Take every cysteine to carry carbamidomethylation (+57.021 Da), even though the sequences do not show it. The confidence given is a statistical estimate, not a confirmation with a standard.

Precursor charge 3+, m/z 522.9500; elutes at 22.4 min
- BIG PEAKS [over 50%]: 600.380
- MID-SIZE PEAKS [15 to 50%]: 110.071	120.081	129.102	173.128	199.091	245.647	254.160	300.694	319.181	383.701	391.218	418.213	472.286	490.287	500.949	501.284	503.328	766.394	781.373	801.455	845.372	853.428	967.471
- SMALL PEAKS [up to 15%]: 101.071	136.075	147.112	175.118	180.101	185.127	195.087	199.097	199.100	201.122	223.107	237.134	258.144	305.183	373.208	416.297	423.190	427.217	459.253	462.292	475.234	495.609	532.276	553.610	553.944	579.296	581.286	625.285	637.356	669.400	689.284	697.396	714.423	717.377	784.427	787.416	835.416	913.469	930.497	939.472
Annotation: 147.112 y1, 416.297 y3, 503.328 y4, 600.380 y5, 300.694 y5^2, 714.423 y6, 801.455 y7, 930.497 y8, 254.160 b2, 391.218 b3, 490.287 b4, 245.647 b4^2, 637.356 b5, 319.181 b5^2, 766.394 b6, 383.701 b6^2, 853.428 b7, 427.217 b7^2, 967.471 b8, 129.102 y1-H2O, 697.396 y6-NH3, 784.427 y7-NH3, 913.469 y8-NH3, 237.134 b2-NH3, 373.208 b3-H2O, 835.416 b7-H2O, 418.213 b7-H2O^2, 475.234 b8-H2O^2, 462.292 a4, 939.472 a8, 173.128 int. SI-CO, 201.122 int. SI, 110.071 imm H, 120.081 imm F
Top hit: RPHVFESNPSIRK (prob. 0.90)
Modifications: none
Theoretical neutral mass: 1565.8427 Da
Matched intensity: 64%
Bond coverage: 10 of 12
From protein: Nuclear respiratory factor 1 (NRF1, Q16656)
Protein positions: 93-105
Precursor neutral mass: 1565.828 Da

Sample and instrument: Sample organism: Homo sapiens. Experimental condition: strain: HEK293; material: cells; method: SILAC labelling; fraction: 12. Cleaved with trypsin. Frag. method: HCD.